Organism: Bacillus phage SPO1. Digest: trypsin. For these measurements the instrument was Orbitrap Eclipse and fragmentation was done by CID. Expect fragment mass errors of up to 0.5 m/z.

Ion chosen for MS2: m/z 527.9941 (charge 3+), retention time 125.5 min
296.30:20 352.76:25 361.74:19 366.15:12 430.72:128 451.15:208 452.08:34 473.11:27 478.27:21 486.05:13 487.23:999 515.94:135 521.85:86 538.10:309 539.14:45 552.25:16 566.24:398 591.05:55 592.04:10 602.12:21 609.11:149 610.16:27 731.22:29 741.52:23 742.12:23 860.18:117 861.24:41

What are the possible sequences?
- [TMTpro]-VVVEEIASK[TMTpro] (0.99)

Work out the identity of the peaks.
487.23 = b6++ | 566.24 = b8++ | 538.10 = y2 | 451.15 = y1 | 609.11 = y3 | 430.72 = b5++ | 860.18 = b5 | 521.85 = prec-H2O+++ | 591.05 = y3-H2O | 539.14 = y2 isotope | 861.24 = b5 isotope | 452.08 = y1 isotope | 731.22 = b4 | 610.16 = y3 isotope | 602.12 = b3 | 478.27 = b6-H2O++ | 592.04 = y3-H2O isotope

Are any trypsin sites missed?
No missed sites.

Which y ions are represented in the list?
y1, y2 and y3.